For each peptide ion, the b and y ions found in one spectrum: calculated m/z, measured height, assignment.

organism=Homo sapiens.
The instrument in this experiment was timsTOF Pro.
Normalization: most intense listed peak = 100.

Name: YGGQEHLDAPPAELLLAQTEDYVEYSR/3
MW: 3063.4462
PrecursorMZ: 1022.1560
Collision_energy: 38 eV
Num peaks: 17
278.114 78 b(3)
425.214 77 y(3)
554.257 46 y(4)
618.786 82 b(12)++
672.274 72 b(6)
683.307 69 b(13)++
739.849 54 b(14)++
793.888 57 y(13)++
796.391 91 b(15)++
816.389 50 y(6)
852.933 100 b(16)++
888.452 62 b(17)++
931.416 42 y(7)
952.481 8 b(18)++
1060.458 70 y(8)
1161.506 52 y(9)
1360.602 66 y(11)

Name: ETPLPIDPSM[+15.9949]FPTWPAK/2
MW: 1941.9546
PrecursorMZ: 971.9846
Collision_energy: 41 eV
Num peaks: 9
441.234 88 b(4)
651.371 70 b(6)
699.382 55 y(6)
766.398 62 b(7)
846.451 27 y(7)
1080.518 40 y(9)
1177.571 100 y(10)
1292.598 60 y(11)
1502.735 50 y(13)

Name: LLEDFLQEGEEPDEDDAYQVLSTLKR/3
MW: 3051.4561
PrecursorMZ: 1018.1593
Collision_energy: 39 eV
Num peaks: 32
356.218 47 b(3)
408.769 8 y(7)++
416.298 30 y(3)
471.245 14 b(4)
472.798 55 y(8)++
517.346 23 y(4)
554.330 25 y(9)++
589.848 32 y(10)++
604.378 22 y(5)
618.313 71 b(5)
647.362 29 y(11)++
704.875 29 y(12)++
717.462 25 y(6)
731.397 61 b(6)
769.396 36 y(13)++
816.530 19 y(7)
859.456 65 b(7)
875.436 100 y(15)++
939.958 63 y(16)++
944.589 18 y(8)
988.499 35 b(8)
1004.479 28 y(17)++
1032.990 35 y(18)++
1045.520 16 b(9)
1097.511 34 y(19)++
1161.540 59 y(20)++
1174.563 11 b(10)
1218.082 14 y(21)++
1291.616 19 y(22)++
1303.605 6 b(11)
1349.130 25 y(23)++
1413.651 24 y(24)++

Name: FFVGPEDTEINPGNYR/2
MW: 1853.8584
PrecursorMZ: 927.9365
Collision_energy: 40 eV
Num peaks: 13
295.144 100 b(2)
338.182 70 y(2)
394.213 48 b(3)
451.234 53 b(4)
606.299 41 y(5)
720.342 48 y(6)
792.356 33 b(7)
833.426 15 y(7)
962.469 34 y(8)
1022.447 20 b(9)
1063.517 48 y(9)
1178.544 35 y(10)
1461.661 36 y(13)

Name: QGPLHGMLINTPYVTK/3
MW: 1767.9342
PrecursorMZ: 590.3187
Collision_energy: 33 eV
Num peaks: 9
248.160 47 y(2)
347.229 62 y(3)
417.718 59 b(8)++
607.345 13 y(5)
721.345 27 b(7)
811.922 100 b(15)++
822.436 22 y(7)
834.429 22 b(8)
1048.604 6 y(9)

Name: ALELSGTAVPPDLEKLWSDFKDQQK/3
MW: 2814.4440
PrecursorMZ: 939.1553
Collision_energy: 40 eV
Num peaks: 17
314.171 41 b(3)
427.255 38 b(4)
514.287 33 b(5)
591.283 34 y(9)++
672.356 47 b(7)
743.393 25 b(8)
842.462 30 b(9)
938.976 52 y(15)++
939.515 28 b(10)
987.502 100 y(16)++
1037.036 42 y(17)++
1072.555 39 y(18)++
1085.557 12 b(20)++
1123.079 28 y(19)++
1151.589 30 y(20)++
1195.105 65 y(21)++
1251.647 67 y(22)++

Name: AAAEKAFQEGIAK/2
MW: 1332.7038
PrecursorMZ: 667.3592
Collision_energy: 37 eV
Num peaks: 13
214.119 100 b(3)
388.255 9 y(4)
471.256 51 b(5)
542.293 88 b(6)
645.357 80 y(6)
689.362 73 b(7)
792.425 41 y(7)
817.420 61 b(8)
863.462 82 y(8)
946.463 65 b(9)
991.557 36 y(9)
1003.484 69 b(10)
1120.600 32 y(10)

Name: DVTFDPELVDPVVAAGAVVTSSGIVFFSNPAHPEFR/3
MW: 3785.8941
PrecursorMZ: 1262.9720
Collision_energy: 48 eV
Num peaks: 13
316.150 41 b(3)
343.174 56 y(5)++
548.283 55 y(4)
578.246 100 b(5)
675.298 51 b(6)
685.342 50 y(5)
804.341 30 b(7)
809.412 52 y(14)++
917.425 91 b(8)
996.502 69 y(18)++
1016.494 74 b(9)
1131.521 32 b(10)
1605.335 48 y(31)++

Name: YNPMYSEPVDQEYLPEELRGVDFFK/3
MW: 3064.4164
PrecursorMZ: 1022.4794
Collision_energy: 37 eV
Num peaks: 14
278.114 100 b(2)
294.181 74 y(2)
506.207 69 b(4)
556.277 8 y(4)
669.270 67 b(5)
885.345 35 b(7)
1091.047 79 y(18)++
1155.568 22 y(19)++
1199.084 89 y(20)++
1280.616 42 y(21)++
1324.551 19 b(11)
1336.690 55 y(11)
1394.662 83 y(23)++
1449.774 69 y(12)

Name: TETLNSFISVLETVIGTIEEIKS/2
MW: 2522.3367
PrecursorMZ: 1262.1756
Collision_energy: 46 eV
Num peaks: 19
234.145 43 y(2)
347.229 23 y(3)
445.229 47 b(4)
476.271 35 y(4)
559.272 36 b(5)
605.314 15 y(5)
646.304 31 b(6)
718.398 22 y(6)
793.373 62 b(7)
819.446 45 y(7)
876.467 64 y(8)
906.457 14 b(8)
989.551 100 y(9)
1088.620 25 y(10)
1189.667 23 y(11)
1318.710 27 y(12)
1334.684 23 b(12)
1431.794 31 y(13)
1530.863 5 y(14)

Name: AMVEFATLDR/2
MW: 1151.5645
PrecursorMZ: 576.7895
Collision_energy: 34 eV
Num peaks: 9
290.146 62 y(2)
302.153 60 b(3)
403.230 37 y(3)
504.278 83 y(4)
575.315 66 y(5)
722.383 86 y(6)
851.426 100 y(7)
950.494 58 y(8)
1081.535 61 y(9)

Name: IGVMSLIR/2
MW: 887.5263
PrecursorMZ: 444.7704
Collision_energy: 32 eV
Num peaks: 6
288.203 47 y(2)
401.287 33 y(3)
488.319 54 y(4)
619.360 45 y(5)
718.428 27 y(6)
775.449 100 y(7)